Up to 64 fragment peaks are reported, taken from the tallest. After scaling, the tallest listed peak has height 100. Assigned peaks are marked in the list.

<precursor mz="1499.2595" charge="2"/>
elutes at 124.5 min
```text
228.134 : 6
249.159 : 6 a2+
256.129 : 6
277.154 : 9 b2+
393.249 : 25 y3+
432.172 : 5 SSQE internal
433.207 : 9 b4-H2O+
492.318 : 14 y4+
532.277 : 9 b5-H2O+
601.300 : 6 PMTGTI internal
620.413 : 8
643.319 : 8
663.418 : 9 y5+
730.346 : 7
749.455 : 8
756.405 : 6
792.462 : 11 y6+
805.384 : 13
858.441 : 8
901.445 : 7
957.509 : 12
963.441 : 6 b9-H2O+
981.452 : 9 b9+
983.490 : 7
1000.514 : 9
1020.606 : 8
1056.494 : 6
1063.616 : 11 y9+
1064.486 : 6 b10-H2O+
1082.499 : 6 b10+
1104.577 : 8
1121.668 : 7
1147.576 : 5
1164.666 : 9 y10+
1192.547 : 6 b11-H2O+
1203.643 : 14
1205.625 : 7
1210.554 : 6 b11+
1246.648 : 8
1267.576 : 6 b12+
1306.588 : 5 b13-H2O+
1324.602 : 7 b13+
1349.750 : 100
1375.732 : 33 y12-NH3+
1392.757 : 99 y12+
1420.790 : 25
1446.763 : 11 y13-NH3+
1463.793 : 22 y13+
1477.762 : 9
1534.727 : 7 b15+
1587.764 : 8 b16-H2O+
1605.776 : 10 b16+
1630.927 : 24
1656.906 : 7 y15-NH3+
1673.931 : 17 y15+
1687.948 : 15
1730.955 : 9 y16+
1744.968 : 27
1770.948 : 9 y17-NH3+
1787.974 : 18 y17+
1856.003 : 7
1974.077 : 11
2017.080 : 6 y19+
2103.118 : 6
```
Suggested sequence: YLSSVSSQETQGGPLAPMTGTIEK[+43.0058]VFVK (85%)
PTMs: carbamylation on K24 | Precursor mass error: -4.0 ppm | Cleavages seen: 14 of 27 | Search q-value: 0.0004 | Protein match: Methylcrotonoyl-CoA carboxylase subunit alpha, mitochondrial (MCCC1, Q96RQ3) | Taxon: Homo sapiens | Observed mass: 2996.504 Da | Residues the ladder does not order: Y1-L2, S3-E9, P14-L15, P17-M18, G20-I22, F26-K28

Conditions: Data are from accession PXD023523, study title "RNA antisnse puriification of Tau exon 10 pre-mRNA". Source organism: Homo sapiens. Recorded for this sample: strain: SH-SY5Y; material: cells; genotype: stably expressing Tau minigene; treatment: Tau minigene pre-mRNA probe pull-down; extract: RNA antisense purification after UV crosslinking. The proteins underwent trypsin digestion. Mass spectrometer: Q Exactive HF. Fragmentation method: HCD.